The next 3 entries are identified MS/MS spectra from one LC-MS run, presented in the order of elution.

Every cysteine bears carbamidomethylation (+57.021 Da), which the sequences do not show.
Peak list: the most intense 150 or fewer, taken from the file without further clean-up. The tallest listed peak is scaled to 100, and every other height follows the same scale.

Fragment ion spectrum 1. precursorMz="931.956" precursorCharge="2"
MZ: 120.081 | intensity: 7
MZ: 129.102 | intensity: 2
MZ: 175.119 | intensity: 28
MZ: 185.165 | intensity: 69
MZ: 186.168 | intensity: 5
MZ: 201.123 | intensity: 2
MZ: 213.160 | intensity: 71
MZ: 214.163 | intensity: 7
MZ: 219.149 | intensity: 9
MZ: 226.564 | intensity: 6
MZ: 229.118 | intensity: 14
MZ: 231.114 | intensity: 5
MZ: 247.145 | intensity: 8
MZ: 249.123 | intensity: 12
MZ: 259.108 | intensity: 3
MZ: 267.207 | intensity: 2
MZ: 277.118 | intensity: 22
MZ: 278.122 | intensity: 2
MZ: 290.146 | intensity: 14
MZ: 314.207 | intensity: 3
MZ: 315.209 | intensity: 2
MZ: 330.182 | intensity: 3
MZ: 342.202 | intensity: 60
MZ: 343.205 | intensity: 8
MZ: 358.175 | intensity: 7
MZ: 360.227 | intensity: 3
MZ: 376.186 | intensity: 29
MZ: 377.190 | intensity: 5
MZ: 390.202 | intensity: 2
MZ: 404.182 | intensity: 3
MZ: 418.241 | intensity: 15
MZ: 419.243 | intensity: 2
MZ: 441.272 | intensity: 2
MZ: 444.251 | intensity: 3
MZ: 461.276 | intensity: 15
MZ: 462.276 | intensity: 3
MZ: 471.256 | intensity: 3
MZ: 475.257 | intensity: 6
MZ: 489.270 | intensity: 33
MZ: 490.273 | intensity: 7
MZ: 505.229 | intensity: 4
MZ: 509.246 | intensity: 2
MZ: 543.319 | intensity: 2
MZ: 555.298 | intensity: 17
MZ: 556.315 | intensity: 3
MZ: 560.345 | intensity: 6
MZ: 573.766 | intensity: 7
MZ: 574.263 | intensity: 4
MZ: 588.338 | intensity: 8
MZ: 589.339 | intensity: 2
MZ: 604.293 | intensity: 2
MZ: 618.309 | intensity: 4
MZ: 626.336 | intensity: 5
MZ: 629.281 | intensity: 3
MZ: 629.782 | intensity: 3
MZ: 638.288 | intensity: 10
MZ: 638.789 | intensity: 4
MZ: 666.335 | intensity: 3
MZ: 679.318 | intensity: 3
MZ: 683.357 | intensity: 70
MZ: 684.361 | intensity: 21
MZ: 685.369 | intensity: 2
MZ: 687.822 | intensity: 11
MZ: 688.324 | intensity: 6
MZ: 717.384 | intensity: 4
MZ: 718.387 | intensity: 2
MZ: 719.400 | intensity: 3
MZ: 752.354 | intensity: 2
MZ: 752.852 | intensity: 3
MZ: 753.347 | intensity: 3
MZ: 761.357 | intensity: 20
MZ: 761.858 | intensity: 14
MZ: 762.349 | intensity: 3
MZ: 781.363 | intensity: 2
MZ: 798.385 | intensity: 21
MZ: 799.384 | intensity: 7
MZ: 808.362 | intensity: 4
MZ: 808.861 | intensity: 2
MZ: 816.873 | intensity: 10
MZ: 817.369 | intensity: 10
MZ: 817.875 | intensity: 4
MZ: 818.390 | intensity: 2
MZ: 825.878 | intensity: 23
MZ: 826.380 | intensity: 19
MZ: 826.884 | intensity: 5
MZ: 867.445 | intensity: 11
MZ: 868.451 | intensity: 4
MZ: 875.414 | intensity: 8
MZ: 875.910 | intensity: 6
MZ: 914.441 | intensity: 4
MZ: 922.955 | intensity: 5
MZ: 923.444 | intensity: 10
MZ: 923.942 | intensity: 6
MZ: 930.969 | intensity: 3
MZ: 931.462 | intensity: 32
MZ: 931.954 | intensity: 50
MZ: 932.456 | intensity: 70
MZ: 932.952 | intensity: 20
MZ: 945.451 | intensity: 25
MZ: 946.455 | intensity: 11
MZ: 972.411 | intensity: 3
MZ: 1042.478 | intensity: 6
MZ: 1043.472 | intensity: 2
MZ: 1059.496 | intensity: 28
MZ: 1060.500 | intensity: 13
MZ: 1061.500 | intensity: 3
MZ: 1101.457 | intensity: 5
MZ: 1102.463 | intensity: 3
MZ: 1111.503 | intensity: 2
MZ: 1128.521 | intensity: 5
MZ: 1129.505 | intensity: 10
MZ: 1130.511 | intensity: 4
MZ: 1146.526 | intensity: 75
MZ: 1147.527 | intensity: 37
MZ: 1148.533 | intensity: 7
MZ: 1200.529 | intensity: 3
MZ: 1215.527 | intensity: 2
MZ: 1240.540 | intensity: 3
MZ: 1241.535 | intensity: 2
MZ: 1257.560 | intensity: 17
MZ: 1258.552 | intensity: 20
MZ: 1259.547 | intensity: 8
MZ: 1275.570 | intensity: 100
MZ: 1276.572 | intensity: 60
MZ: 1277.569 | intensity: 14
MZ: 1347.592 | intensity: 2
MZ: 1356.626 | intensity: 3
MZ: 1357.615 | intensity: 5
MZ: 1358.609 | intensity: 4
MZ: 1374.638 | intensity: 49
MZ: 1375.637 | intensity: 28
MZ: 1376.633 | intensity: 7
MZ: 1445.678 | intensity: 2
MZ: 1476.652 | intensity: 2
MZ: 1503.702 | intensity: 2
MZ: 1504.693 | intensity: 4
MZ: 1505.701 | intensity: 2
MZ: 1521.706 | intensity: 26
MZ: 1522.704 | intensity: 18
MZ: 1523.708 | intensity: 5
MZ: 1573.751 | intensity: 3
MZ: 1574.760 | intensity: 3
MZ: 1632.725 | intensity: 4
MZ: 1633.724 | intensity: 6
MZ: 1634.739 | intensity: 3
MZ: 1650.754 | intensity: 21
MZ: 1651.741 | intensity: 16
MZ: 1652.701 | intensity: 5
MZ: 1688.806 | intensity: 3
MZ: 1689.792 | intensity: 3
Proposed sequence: LVEFVESNFDGAHKDR
Estimated probability: 99%
Modified residues: none
Stretches of unproven order: none
Peaks accounted for: 175.119 y_1+, 290.146 y_2+, 418.241 y_3+, 555.298 y_4+, 626.336 y_5+, 683.357 y_6+, 798.385 y_7+, 945.451 y_8+, 1059.496 y_9+, 1146.526 y_10+, 573.766 y_10++, 1275.570 y_11+, 638.288 y_11++, 1374.638 y_12+, 687.822 y_12++, 1521.706 y_13+, 761.357 y_13++, 1650.754 y_14+, 825.878 y_14++, 875.414 y_15++, 213.160 b_2+, 342.202 b_3+, 489.270 b_4+, 588.338 b_5+, 717.384 b_6+, 1445.678 b_13+, 1573.751 b_14+, 666.335 y_6-NH3+, 781.363 y_7-NH3+, 1042.478 y_9-NH3+, 1128.521 y_10-H2O+, 1129.505 y_10-NH3+, 1257.560 y_11-H2O+, 1258.552 y_11-NH3+, 629.281 y_11-H2O++, 629.782 y_11-NH3++, 1356.626 y_12-H2O+, 1357.615 y_12-NH3+, 1503.702 y_13-H2O+, 1504.693 y_13-NH3+, 752.354 y_13-H2O++, 1632.725 y_14-H2O+, 1633.724 y_14-NH3+, 816.873 y_14-H2O++, 471.256 b_4-H2O+, 185.165 a_2+, 314.207 a_3+, 461.276 a_4+, 560.345 a_5+, 922.955 p-H2O++, 923.444 p-NH3++, 931.954 p++, 201.123 int(VE-CO), 219.149 int(FV-CO), 229.118 int(VE), 247.145 int(FV), 249.123 int(EF-CO), 259.108 int(EF-H2O), 277.118 int(EF), 358.175 int(VEF-H2O), 376.186 int(VEF), 475.257 int(VEFV), 505.229 int(EFVE), 120.081 immonium F, 186.168 a_2+ iso1, 214.163 b_2+ iso1, 278.122 int(EF) iso1, 343.205 b_3+ iso1, 377.190 int(VEF) iso1, 419.243 y_3+ iso1, 462.276 a_4+ iso1, 490.273 b_4+ iso1, 574.263 y_10++ iso1, 589.339 b_5+ iso1, 638.789 y_11++ iso1, 684.361 y_6+ iso1, 685.369 y_6+ iso2, 688.324 y_12++ iso1, 718.387 b_6+ iso1, 752.852 y_13-H2O++ iso1, 753.347 y_13-H2O++ iso2, 761.858 y_13++ iso1, 799.384 y_7+ iso1, 817.369 y_14-H2O++ iso1, 817.875 y_14-H2O++ iso2, 826.380 y_14++ iso1, 826.884 y_14++ iso2, 875.910 y_15++ iso1, 923.942 p-NH3++ iso1, 932.456 p++ iso1, 932.952 p++ iso2, 946.455 y_8+ iso1, 1043.472 y_9-NH3+ iso1, 1060.500 y_9+ iso1, 1061.500 y_9+ iso2, 1130.511 y_10-NH3+ iso1, 1147.527 y_10+ iso1, 1148.533 y_10+ iso2, 1259.547 y_11-NH3+ iso1, 1276.572 y_11+ iso1, 1277.569 y_11+ iso2, 1358.609 y_12-NH3+ iso1, 1375.637 y_12+ iso1, 1376.633 y_12+ iso2, 1505.701 y_13-NH3+ iso1, 1522.704 y_13+ iso1, 1523.708 y_13+ iso2, 1574.760 b_14+ iso1, 1634.739 y_14-NH3+ iso1

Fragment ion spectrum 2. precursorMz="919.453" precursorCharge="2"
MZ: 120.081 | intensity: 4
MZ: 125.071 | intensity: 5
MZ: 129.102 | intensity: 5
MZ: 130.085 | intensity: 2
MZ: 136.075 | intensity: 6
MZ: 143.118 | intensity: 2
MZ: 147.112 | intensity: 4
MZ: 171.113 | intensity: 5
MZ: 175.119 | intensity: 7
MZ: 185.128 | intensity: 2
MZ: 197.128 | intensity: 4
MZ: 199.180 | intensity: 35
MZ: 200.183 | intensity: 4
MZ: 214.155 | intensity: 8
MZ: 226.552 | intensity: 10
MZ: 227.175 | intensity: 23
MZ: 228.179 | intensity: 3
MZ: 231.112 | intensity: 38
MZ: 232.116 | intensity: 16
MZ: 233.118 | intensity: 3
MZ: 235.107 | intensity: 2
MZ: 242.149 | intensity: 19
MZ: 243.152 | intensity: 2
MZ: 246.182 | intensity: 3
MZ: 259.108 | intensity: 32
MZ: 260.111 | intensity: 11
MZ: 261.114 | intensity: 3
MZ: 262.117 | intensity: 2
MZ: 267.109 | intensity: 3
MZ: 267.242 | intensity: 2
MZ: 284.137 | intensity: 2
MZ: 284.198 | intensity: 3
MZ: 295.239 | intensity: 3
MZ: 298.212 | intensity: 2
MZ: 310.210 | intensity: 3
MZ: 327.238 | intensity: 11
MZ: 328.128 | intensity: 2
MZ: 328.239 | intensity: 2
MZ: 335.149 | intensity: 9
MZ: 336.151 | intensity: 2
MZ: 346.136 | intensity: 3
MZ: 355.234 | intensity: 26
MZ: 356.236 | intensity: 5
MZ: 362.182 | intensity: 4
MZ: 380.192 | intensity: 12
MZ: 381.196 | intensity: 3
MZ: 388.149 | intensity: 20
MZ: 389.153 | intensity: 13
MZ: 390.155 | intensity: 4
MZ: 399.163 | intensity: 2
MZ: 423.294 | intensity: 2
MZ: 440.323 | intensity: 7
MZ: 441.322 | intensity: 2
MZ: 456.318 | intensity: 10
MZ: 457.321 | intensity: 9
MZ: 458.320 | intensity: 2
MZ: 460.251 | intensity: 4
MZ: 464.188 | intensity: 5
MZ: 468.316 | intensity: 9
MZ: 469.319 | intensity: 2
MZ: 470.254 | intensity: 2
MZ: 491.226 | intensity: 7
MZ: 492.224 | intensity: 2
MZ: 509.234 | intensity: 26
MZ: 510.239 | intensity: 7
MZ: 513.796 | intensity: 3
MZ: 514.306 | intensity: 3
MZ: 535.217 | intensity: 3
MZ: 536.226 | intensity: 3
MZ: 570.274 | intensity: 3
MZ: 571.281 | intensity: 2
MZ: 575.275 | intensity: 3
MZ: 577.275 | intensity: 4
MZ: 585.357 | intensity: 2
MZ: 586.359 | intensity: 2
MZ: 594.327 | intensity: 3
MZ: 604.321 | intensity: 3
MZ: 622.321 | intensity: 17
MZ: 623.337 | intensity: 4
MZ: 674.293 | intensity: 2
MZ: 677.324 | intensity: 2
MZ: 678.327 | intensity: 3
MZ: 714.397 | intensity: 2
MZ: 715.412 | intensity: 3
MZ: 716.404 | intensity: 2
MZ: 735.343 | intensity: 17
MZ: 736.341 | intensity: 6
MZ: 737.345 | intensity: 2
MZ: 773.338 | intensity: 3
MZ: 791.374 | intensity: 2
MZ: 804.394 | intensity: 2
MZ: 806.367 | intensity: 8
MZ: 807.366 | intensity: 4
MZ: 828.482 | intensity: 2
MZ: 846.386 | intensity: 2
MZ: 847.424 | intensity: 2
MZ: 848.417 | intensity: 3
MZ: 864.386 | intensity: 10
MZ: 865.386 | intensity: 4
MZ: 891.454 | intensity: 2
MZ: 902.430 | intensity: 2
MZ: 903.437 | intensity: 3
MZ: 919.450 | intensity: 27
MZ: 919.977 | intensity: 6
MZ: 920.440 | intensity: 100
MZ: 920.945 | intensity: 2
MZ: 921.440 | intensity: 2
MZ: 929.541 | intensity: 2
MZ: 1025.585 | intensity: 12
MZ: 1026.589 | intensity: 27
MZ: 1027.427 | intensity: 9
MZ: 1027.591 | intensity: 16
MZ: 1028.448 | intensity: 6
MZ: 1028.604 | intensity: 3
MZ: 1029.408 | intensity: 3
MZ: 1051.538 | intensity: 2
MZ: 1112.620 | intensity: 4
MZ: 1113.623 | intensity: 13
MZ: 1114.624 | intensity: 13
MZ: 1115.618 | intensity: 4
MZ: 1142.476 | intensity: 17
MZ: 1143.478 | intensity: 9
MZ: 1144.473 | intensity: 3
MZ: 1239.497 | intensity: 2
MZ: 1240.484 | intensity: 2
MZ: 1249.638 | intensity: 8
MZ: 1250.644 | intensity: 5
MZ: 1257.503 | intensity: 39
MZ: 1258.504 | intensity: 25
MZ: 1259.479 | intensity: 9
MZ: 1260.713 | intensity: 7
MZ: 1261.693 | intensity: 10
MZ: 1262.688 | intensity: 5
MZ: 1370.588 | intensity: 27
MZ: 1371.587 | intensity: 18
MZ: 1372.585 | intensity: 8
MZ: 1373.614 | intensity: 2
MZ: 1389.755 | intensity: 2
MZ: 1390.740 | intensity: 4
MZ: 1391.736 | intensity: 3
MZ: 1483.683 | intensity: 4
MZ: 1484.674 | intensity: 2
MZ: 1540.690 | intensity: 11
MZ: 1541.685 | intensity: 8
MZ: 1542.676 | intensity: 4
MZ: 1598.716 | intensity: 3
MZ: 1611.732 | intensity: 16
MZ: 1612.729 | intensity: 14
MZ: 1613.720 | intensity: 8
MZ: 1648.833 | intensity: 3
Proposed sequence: IIAGLIDDYEGTIECR
Estimated probability: 99%
Modified residues: only the fixed ones
Stretches of unproven order: D8-Y9
Peaks accounted for: 175.119 y_1+, 335.149 y_2+, 464.188 y_3+, 577.275 y_4+, 678.327 y_5+, 735.343 y_6+, 864.386 y_7+, 1142.476 y_9+, 1257.503 y_10+, 1370.588 y_11+, 1483.683 y_12+, 1540.690 y_13+, 1611.732 y_14+, 806.367 y_14++, 227.175 b_2+, 298.212 b_3+, 355.234 b_4+, 468.316 b_5+, 1239.497 y_10-H2O+, 1240.484 y_10-NH3+, 199.180 a_2+, 327.238 a_4+, 440.323 a_5+, 919.450 p++, 242.149 int(IAG), 284.198 int(GLI), 136.075 immonium Y, 200.183 a_2+ iso1, 228.179 b_2+ iso1, 243.152 int(IAG) iso1, 328.239 a_4+ iso1, 336.151 y_2+ iso1, 356.236 b_4+ iso1, 441.322 a_5+ iso1, 469.319 b_5+ iso1, 736.341 y_6+ iso1, 737.345 y_6+ iso2, 865.386 y_7+ iso1, 1143.478 y_9+ iso1, 1144.473 y_9+ iso2, 1258.504 y_10+ iso1, 1371.587 y_11+ iso1, 1372.585 y_11+ iso2, 1484.674 y_12+ iso1, 1541.685 y_13+ iso1, 1542.676 y_13+ iso2, 1612.729 y_14+ iso1, 1613.720 y_14+ iso2

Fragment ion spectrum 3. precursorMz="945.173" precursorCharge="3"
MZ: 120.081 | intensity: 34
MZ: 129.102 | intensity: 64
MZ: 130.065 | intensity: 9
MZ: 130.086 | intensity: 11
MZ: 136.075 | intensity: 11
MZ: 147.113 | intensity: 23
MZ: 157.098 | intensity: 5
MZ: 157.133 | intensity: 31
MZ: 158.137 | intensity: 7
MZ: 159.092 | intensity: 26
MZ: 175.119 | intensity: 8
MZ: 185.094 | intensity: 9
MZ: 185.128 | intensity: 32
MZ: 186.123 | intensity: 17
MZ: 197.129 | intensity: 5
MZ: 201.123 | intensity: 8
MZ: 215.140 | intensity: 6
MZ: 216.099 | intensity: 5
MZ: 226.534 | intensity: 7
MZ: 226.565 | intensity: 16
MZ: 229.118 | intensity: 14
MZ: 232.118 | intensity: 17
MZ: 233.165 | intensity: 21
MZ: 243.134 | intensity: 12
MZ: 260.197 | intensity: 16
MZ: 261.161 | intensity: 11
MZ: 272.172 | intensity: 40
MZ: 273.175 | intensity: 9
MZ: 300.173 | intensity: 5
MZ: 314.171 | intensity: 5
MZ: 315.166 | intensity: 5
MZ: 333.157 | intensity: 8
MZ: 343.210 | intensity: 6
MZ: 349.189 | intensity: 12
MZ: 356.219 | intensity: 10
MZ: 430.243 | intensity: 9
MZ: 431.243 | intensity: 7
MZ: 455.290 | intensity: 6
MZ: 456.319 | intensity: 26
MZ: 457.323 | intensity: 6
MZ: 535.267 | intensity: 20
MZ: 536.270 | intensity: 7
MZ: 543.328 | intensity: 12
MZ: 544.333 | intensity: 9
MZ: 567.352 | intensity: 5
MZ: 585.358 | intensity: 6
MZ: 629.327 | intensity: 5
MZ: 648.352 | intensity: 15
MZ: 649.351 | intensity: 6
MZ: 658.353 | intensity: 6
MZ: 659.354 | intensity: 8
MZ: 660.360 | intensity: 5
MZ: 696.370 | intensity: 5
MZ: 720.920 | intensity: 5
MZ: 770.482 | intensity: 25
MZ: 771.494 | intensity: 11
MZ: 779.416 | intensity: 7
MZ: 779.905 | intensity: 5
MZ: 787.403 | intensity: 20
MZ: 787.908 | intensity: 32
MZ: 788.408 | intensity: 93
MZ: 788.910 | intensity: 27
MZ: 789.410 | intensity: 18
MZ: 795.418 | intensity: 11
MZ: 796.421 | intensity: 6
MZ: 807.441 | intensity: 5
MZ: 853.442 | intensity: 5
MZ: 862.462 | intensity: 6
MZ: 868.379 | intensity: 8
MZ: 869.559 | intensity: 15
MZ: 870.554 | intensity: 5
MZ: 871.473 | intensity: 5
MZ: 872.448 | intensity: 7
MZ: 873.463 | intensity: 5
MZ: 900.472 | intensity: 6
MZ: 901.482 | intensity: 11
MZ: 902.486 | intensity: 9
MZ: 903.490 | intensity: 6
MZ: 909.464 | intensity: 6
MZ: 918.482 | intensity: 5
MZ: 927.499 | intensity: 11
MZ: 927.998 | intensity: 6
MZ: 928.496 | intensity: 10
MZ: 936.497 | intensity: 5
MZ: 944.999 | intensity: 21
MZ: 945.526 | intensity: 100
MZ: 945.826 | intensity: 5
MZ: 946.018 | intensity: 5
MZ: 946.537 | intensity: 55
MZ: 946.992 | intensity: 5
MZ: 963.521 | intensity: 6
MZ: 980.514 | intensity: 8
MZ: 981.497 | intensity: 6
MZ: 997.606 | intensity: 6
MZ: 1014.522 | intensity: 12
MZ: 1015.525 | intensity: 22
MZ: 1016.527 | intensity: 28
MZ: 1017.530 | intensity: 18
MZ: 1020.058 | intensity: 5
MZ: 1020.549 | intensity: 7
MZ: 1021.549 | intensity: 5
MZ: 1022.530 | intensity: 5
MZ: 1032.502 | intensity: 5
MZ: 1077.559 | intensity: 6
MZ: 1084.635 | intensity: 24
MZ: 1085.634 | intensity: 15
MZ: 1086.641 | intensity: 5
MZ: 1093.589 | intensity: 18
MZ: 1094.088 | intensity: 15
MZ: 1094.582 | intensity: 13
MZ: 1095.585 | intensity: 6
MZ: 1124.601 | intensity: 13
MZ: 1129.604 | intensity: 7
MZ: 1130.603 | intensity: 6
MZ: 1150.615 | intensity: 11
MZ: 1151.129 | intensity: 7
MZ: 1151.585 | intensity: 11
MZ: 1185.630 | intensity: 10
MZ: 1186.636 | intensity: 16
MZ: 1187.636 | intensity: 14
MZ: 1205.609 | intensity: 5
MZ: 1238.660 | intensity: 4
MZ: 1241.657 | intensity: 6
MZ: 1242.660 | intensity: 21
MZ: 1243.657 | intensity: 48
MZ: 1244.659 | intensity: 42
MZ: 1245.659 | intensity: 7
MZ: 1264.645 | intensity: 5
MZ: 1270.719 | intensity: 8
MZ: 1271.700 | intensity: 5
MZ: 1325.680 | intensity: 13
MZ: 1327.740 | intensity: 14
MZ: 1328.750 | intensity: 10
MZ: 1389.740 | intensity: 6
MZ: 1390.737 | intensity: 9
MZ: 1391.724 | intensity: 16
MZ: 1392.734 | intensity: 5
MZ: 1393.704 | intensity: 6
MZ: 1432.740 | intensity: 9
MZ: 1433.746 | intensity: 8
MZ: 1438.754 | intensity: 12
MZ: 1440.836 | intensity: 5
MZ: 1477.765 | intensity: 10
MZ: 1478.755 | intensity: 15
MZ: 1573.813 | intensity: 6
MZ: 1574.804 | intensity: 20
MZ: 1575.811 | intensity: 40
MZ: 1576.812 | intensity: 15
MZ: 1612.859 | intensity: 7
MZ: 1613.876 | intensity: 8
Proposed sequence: YGKWLFNALQGDLGWSQVGKEPVLK
Estimated probability: 99%
Modified residues: none
Stretches of unproven order: Y1-K3, G11-D12, G19-K20, P22-V23
Peaks accounted for: 147.113 y_1+, 260.197 y_2+, 456.319 y_4+, 585.358 y_5+, 770.482 y_7+, 869.559 y_8+, 997.606 y_9+, 1084.635 y_10+, 1270.719 y_11+, 1327.740 y_12+, 1440.836 y_13+, 720.920 y_13++, 1612.859 y_15+, 927.499 y_17++, 1020.058 y_19++, 349.189 b_3+, 535.267 b_4+, 648.352 b_5+, 795.418 b_6+, 909.464 b_7+, 980.514 b_8+, 1093.589 b_9+, 1393.704 b_12+, 1032.502 b_18++, 129.102 y_1-H2O+, 130.086 y_1-NH3+, 567.352 y_5-H2O+, 862.462 y_16-NH3++, 315.166 int(SQV), 333.157 int(FNA), 120.081 immonium F, 136.075 immonium Y, 159.092 immonium W, 457.323 y_4+ iso1, 536.270 b_4+ iso1, 649.351 b_5+ iso1, 796.421 b_6+ iso1, 927.998 y_17++ iso1, 928.496 y_17++ iso2, 1085.634 y_10+ iso1, 1086.641 y_10+ iso2, 1328.750 y_12+ iso1

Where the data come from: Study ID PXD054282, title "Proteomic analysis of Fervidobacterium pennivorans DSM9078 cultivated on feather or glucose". This sample is of Fervidobacterium pennivorans DSM 9078 origin. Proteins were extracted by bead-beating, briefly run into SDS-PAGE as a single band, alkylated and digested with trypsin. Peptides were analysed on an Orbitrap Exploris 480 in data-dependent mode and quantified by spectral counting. Recorded for this sample: strain: DSM 9078; genome: CP003260. The protease here was trypsin. Instrument used: Orbitrap Exploris 480.